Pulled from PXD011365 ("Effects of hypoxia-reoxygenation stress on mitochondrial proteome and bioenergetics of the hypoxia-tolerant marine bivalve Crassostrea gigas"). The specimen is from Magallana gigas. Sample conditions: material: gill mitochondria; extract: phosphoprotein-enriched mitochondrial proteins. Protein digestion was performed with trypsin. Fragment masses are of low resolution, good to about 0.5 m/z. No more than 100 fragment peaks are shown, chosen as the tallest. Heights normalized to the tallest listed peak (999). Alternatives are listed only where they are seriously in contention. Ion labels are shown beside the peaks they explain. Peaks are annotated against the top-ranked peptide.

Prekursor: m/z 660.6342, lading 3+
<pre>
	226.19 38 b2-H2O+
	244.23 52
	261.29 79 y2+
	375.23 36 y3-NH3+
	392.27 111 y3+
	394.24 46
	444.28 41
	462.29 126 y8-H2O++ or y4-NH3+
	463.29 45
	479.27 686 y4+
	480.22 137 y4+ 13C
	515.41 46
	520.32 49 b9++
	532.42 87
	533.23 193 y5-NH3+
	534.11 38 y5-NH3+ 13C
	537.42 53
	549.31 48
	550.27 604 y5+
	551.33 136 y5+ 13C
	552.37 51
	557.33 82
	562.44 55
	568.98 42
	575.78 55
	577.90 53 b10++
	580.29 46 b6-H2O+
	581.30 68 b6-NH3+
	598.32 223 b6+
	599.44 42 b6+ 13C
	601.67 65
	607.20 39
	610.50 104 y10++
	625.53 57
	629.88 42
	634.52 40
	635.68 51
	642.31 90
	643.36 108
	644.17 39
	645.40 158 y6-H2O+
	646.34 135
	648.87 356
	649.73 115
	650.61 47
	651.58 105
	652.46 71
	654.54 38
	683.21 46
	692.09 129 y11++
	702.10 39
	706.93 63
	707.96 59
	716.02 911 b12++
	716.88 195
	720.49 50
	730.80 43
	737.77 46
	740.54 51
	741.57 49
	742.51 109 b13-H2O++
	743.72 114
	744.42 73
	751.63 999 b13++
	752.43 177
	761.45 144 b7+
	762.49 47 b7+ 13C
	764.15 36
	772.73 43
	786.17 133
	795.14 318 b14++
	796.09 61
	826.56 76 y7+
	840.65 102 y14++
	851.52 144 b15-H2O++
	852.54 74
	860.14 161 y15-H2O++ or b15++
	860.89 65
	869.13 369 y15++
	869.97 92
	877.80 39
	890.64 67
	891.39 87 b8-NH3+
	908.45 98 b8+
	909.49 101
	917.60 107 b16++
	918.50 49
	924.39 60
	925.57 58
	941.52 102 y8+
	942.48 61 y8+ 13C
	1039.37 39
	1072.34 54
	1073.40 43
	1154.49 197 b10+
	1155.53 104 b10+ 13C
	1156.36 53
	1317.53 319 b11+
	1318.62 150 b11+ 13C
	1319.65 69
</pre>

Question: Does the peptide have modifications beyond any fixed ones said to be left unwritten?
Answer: No modification to report.

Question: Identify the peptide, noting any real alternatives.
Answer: NEGPSLYFMDYLASMNK (prob. 0.99)

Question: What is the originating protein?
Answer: Proteasome subunit beta (CGI_10003170, K1PDC6), residues 110 to 126; it is shared, with other genes numbering 1.

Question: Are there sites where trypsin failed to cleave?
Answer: No site was missed.